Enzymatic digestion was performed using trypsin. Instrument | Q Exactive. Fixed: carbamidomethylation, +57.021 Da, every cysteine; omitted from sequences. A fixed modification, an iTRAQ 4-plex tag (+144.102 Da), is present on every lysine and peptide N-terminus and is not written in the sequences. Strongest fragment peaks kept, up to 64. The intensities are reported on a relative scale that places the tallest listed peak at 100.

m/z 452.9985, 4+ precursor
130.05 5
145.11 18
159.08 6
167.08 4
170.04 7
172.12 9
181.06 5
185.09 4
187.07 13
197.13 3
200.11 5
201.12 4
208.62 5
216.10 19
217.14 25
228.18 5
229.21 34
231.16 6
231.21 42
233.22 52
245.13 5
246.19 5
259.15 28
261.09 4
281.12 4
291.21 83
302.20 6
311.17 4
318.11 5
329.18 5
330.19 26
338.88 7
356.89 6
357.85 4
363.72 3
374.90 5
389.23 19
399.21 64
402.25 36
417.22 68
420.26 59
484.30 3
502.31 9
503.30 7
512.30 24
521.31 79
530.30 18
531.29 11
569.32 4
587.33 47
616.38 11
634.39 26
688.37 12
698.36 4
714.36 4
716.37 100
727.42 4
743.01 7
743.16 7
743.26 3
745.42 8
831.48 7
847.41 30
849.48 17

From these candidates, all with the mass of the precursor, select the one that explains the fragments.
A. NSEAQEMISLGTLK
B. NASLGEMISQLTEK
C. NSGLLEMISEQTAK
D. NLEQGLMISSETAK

Answer: B

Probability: 99%
Assignments: 716.37: b6 | 291.21: y1 | 521.31: y3 | 417.22: b3 | 399.21: b3-H2O | 420.26: y2 | 587.33: b5 | 402.25: y2-H2O | 847.41: b7 | 259.15: b1 | 634.39: y4 | 330.19: b2 | 217.14: MI-CO internal | 512.30: b4-H2O | 389.23: a3 | 216.10: SQ internal | 145.11: whole tag | 530.30: b4 | 849.48: y6 | 187.07: GE internal | 688.37: a6 | 616.38: y4-H2O | 502.31: a4 | 745.42: y5-NH3 | 302.20: a2 | 231.16: a1 | 159.08: AS internal | 245.13: MI internal | 329.18: ISQ internal | 318.11: GEM internal | 311.17: ISQ-H2O internal | 261.09: EM internal | 201.12: SL internal | 698.36: b6-H2O | 569.32: b5-H2O